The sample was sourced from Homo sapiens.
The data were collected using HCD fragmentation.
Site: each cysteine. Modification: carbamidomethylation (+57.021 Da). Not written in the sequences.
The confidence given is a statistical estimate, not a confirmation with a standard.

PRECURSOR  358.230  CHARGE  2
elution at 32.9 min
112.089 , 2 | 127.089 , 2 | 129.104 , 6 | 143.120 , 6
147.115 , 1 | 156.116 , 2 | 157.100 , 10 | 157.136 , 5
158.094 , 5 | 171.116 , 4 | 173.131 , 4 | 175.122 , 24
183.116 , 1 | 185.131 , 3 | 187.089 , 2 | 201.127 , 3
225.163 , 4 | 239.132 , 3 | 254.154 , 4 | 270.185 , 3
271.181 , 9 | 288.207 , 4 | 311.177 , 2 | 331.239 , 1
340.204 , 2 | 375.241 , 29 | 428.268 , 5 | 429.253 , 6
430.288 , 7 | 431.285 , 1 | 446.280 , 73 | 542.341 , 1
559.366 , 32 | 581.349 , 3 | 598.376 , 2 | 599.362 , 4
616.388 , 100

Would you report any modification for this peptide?
None.

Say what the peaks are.
112.09 immonium R-NH3
129.10 a_2
143.12 GL-CO internal
157.10 b_2
157.14 LA-CO internal
158.09 y_1-NH3
171.12 GL internal
173.13 SL-CO internal
175.12 y_1
183.12 SL-H2O internal
185.13 LA internal
201.13 SL internal
270.19 b_3
271.18 y_2-NH3
288.21 y_2
375.24 y_3
428.27 y_4-H2O
429.25 y_4-NH3
446.28 y_4
542.34 y_5-NH3
559.37 y_5
598.38 y_6-H2O
599.36 y_6-NH3
616.39 y_6

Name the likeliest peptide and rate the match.
VGLASLR
Reliability: high, 99%
Next best: none